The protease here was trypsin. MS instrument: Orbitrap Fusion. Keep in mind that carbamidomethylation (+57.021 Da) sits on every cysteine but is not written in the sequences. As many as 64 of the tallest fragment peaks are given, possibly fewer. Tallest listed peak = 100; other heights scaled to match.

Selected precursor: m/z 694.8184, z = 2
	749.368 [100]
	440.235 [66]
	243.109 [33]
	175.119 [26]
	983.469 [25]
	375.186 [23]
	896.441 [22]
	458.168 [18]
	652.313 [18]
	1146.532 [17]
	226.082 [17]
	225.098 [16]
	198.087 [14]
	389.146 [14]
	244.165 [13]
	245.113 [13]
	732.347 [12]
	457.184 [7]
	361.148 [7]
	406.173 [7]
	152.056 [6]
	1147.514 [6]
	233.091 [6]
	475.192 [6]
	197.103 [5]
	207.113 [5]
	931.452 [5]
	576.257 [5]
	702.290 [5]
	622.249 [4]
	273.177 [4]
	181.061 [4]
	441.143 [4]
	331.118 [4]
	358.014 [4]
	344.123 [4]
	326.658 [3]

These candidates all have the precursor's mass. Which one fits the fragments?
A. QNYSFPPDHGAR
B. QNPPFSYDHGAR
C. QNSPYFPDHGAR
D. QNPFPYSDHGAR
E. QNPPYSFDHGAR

The answer is A.

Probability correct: 0.99
Matched peaks: y1 = 175.12 | y4 = 440.24 | y6 = 652.31 | y6^2 = 326.66 | y7 = 749.37 | y7^2 = 375.19 | y8 = 896.44 | y9 = 983.47 | y10 = 1146.53 | b2 = 243.11 | b3 = 406.17 | y7-NH3 = 732.35 | b2-H2O = 225.10 | b2-NH3 = 226.08 | b3-NH3 = 389.15 | b4-H2O = 475.19